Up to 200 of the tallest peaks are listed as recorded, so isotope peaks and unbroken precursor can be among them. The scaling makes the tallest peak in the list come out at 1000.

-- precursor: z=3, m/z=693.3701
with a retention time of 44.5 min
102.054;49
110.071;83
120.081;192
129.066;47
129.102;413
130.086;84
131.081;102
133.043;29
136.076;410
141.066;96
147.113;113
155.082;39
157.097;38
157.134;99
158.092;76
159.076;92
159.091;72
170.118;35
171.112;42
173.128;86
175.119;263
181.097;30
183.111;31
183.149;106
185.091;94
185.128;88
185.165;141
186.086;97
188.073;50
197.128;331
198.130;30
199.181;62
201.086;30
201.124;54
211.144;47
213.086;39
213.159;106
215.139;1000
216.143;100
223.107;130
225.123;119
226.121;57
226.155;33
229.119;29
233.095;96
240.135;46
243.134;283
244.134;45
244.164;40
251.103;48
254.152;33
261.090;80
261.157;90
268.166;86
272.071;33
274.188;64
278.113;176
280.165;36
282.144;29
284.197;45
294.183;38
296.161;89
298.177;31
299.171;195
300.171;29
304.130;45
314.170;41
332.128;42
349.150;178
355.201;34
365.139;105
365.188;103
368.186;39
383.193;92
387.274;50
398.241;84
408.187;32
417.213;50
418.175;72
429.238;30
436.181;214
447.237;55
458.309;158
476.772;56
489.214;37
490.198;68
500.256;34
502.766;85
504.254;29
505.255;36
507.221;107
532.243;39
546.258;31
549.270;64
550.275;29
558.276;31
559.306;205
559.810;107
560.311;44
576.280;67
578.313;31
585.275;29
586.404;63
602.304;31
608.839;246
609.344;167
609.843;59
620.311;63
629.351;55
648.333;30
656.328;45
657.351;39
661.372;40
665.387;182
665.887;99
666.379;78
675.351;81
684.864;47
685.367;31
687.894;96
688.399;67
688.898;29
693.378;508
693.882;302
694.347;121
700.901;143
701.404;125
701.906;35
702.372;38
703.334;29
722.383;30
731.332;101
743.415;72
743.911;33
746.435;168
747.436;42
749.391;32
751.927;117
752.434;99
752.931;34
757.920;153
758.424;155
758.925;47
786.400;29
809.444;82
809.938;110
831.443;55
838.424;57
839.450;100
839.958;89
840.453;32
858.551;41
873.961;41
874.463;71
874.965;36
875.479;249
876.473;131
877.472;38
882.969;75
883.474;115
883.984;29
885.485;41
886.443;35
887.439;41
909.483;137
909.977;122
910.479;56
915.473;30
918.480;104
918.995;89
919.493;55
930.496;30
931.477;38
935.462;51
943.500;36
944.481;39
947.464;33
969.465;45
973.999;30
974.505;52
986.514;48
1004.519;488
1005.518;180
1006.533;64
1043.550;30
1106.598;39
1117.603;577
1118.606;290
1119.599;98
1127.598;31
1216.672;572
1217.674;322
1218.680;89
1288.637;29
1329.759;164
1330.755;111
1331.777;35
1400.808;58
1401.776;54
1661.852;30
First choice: ELASYNAIVLEEC(cam)KALVR 99%
Mods: carbamidomethylation on C13
Molecular formula: C91H152N24O29S
Precursor error: +0.3 ppm
Measured neutral mass: 2077.088 Da
Stretches of unproven order: E1-L2
Interpreted peaks:
m/z 102.054: a1
m/z 131.081: int(AS-CO)
m/z 133.043: C(cam) immonium
m/z 136.076: Y immonium
m/z 141.066: int(AS-H2O)
m/z 157.134: int(LA-CO)
m/z 158.092: y1-NH3
m/z 159.076: int(AS)
m/z 175.119: y1
m/z 185.128: int(LA)
m/z 185.165: int(IV-CO)
m/z 186.086: int(NA)
m/z 213.159: int(IV)
m/z 215.139: a2
m/z 216.143: a2 M+1
m/z 223.107: int(SY-CO)
m/z 225.123: b2-H2O
m/z 243.134: b2
m/z 251.103: int(SY)
m/z 274.188: y2
m/z 278.113: int(YN)
m/z 284.197: int(AIV)
m/z 296.161: b3-H2O
m/z 299.171: int(NAI)
m/z 314.170: b3
m/z 349.150: int(YNA)
m/z 383.193: b4-H2O
m/z 387.274: y3
m/z 398.241: int(NAIV)
m/z 418.175: int(EC(cam)K)
m/z 429.238: y7-H2O++
m/z 436.181: int(ASYN)
m/z 458.309: y4
m/z 489.214: int(EC(cam)KA)
m/z 502.766: y8++
m/z 546.258: b5-H2O
m/z 559.306: y9++
m/z 559.810: y9++ M+1
m/z 560.311: y9++ M+2
m/z 586.404: y5
m/z 608.839: y10++
m/z 609.344: y10++ M+1
m/z 609.843: y10++ M+2
m/z 665.387: y11++
m/z 665.887: y11++ M+1
m/z 700.901: y12++
m/z 701.404: y12++ M+1
m/z 701.906: y12++ M+2
m/z 731.332: b7-H2O
m/z 746.435: y6
m/z 747.436: y6 M+1
m/z 757.920: y13++
m/z 758.424: y13++ M+1
m/z 758.925: y13++ M+2
m/z 839.450: y14++
m/z 839.958: y14++ M+1
m/z 840.453: y14++ M+2
m/z 873.961: y15-H2O++
m/z 874.463: y15-NH3++
m/z 874.965: y15-NH3++ M+1
m/z 875.479: y7
m/z 882.969: y15++
m/z 883.474: y15++ M+1
m/z 883.984: y15++ M+2
m/z 909.483: y16-H2O++
m/z 918.480: y16++
m/z 944.481: b9-NH3
m/z 986.514: y8-H2O
m/z 1004.519: y8
m/z 1005.518: y8 M+1
m/z 1117.603: y9
m/z 1118.606: y9 M+1
m/z 1119.599: y9 M+2
m/z 1216.672: y10
m/z 1217.674: y10 M+1
m/z 1218.680: y10 M+2
m/z 1329.759: y11
m/z 1330.755: y11 M+1

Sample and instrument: Acquired with HCD fragmentation. The sample consists of synthetic peptides.